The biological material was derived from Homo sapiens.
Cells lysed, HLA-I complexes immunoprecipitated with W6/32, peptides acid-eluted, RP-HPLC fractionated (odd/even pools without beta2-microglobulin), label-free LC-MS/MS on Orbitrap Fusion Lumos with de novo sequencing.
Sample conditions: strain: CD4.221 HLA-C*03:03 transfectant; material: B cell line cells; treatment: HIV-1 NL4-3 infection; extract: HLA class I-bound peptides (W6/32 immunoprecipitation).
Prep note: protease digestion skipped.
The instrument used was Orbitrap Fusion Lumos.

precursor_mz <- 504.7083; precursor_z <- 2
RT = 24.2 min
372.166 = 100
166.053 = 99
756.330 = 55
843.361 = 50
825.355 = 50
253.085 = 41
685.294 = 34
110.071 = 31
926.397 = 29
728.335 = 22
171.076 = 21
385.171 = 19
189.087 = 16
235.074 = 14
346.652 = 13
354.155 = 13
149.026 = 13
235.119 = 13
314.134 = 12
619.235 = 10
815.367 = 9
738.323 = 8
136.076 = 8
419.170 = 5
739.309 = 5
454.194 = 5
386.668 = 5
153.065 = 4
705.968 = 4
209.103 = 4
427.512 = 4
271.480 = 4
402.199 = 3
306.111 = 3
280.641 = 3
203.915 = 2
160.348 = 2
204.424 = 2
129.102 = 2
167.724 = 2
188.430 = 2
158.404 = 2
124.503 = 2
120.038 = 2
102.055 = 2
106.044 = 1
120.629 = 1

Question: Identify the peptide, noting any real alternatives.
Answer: YAHPTDASM(+15.99)
Certainty: 0.99

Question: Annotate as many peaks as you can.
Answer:
- y1, 166.053
- y2, 253.085
- b3, 372.166
- b6, 685.294
- b7, 756.330
- b8, 843.361
- y1-CH4SO, 102.055
- y2-CH4SO, 189.087
- y2-H2O, 235.074
- y3-H2O, 306.111
- y6-H2O, 619.235
- b3-H2O, 354.155
- b7-H2O, 738.323
- b8-H2O, 825.355
- a7, 728.335
- a8, 815.367
- int(AH), 209.103
- int(HP), 235.119
- int(PTD), 314.134
- int(PTDA), 385.171
- Imm-H, 110.071
- Imm-Y, 136.076

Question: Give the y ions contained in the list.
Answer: y1 and y2.

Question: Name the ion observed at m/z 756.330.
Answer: Assignment for m/z 756.330: b7, i.e. the first 7 residues (YAHPTDA), charge 1+.

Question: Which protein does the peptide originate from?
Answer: Muscleblind-like protein 3 (MBNL3, Q9NUK0), residues 197 to 205.